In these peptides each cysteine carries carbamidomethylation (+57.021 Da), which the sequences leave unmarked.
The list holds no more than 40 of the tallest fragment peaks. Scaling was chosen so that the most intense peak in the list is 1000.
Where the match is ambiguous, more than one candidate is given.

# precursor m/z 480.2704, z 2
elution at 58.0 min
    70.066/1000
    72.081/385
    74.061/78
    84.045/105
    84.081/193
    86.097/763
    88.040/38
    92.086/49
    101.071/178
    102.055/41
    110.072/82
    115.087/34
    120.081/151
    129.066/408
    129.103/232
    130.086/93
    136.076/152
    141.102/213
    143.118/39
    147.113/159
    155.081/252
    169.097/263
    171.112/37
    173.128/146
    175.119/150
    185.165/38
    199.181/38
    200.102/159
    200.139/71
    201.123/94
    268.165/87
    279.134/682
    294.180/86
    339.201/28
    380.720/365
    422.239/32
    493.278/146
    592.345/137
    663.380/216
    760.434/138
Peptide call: AGAPLGAAGFK [very strong]
Modified residues: none
Precursor mass error: +2.7 ppm
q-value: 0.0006
Fragment ions: y_1 at 147.113, y_2 at 294.180, y_4 at 422.239, y_5 at 493.278, y_7 at 663.380, y_8 at 760.434, y_8++ at 380.720, b_2 at 129.066, b_3 at 200.102, y_1-H2O at 129.103, y_1-NH3 at 130.086, a_2 at 101.071, internal AP-CO at 141.102, internal LG-CO at 143.118, internal AP at 169.097, internal LG at 171.112, internal PLG at 268.165, internal GAPL at 339.201, Imm-P at 70.066, Imm-K-NH3 at 84.081, Imm-L/I at 86.097, Imm-F at 120.081

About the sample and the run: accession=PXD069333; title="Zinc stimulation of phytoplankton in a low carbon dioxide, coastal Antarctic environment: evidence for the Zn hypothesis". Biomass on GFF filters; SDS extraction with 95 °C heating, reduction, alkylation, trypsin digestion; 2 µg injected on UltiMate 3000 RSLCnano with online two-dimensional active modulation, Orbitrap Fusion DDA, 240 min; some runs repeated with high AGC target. Conditions of this sample: organism: marine phytoplankton community (marine metagenome); material: seawater particulate biomass on GFF filter; setting: coastal Antarctic surface ocean, shipboard incubation. The proteins were cleaved with trypsin. For these measurements the instrument was Orbitrap Fusion.